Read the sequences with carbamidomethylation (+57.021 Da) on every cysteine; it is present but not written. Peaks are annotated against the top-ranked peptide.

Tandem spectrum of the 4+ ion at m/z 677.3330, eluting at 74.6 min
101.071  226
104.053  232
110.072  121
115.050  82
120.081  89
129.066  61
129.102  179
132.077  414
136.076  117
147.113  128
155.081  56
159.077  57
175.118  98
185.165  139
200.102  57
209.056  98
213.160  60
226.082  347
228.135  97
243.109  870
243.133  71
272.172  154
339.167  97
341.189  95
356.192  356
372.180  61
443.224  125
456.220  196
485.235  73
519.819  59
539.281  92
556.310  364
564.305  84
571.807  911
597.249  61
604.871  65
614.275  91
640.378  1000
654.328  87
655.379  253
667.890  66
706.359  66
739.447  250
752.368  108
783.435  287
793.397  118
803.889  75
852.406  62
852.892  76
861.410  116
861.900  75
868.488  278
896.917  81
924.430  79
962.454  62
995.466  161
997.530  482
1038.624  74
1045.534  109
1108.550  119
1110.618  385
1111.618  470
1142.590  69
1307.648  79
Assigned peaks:
y1 +K	147.113
y3 +GH	341.189
y4 +N[+0.9840]	456.220
y6 +HL	706.359
y7 +S	793.397
y8 +M	924.430
y9 +A	995.466
y10 +L	1108.550
y12 +AQ	1307.648
y12^2	654.328
y15^2 +GNQ	803.889
y16^2 +D	861.410
y17^2 +A	896.917
y18^2 +M	962.454
b4	443.224
b5 +L	556.310
b6 +V	655.379
b7 +Q	783.435
y1-H2O	129.102
y16-H2O^2	852.406
y16-NH3^2	852.892
b5-NH3	539.281
imm(Q)	101.071
imm(M)	104.053
imm(H)	110.072
Proposed peptide: KENALVQMADGNQAQLAMSHLN[+0.9840]GHK [almost certain, 98%]
Error: +0.6 ppm | Intensity explained: 30% | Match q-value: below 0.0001 | Observed mass: 2705.303 Da

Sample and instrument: The sample was prepared from Homo sapiens. Recorded for this sample: material: tumor tissue; clinical group: adamantinomatous craniopharyngioma. Digestion was done with trypsin. Acquired on Q Exactive Plus with HCD.